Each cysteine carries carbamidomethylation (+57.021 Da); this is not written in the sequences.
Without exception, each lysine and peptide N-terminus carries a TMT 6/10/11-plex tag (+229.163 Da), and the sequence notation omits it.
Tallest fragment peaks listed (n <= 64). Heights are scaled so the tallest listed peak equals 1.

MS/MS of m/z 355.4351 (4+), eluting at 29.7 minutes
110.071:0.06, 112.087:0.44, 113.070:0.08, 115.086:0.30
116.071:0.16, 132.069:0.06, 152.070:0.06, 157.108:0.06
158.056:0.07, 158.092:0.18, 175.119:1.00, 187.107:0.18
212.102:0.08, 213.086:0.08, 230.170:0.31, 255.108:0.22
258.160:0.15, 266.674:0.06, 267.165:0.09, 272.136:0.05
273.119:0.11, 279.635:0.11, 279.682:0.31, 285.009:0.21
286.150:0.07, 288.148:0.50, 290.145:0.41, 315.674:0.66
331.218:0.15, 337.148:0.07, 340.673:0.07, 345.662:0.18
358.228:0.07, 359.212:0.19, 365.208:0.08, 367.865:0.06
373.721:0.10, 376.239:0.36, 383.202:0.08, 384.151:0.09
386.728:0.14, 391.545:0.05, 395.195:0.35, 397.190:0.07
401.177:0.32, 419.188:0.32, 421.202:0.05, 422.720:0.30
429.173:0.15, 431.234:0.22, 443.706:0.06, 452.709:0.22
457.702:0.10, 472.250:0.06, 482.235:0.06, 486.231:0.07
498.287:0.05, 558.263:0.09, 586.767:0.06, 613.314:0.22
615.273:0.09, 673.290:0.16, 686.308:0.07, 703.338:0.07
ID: ERDVDREDR
Match confidence: very strong
Modified residues: only the fixed ones
Molecular formula: C53[13C]4H96N19[15N]O22
Calculated monoisotopic mass: 1417.7113 Da
Matched intensity: 63%
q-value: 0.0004
Species: Homo sapiens
Fragment assignments:
| m/z | ion |
|---|---|
| 175.119 | y1 |
| 290.145 | y2 |
| 419.188 | y3 |
| 288.148 | y4^2+ |
| 345.662 | y5^2+ |
| 395.195 | y6^2+ |
| 452.709 | y7^2+ |
| 359.212 | b1 |
| 258.160 | b2^2+ |
| 315.674 | b3^2+ |
| 365.208 | b4^2+ |
| 422.720 | b5^2+ |
| 157.108 | y1-H2O |
| 158.092 | y1-NH3 |
| 272.136 | y2-H2O |
| 273.119 | y2-NH3 |
| 401.177 | y3-H2O |
| 558.263 | y4-NH3 |
| 279.635 | y4-NH3^2+ |
| 673.290 | y5-NH3 |
| 337.148 | y5-NH3^2+ |
| 443.706 | y7-H2O^2+ |
| 498.287 | b2-NH3 |
| 613.314 | b3-NH3 |
| 331.218 | a1 |
| 286.150 | RE internal |
| 486.231 | RDVD internal |
| 112.087 | immonium R-NH3 |
| 230.170 | intact tag |

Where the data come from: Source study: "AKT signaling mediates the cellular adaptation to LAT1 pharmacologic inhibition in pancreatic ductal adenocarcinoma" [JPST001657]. Taxon: Homo sapiens. Sample details: strain: MIA PaCa-2; material: cells. Protein cleavage by trypsin. The peptides were measured on Q Exactive.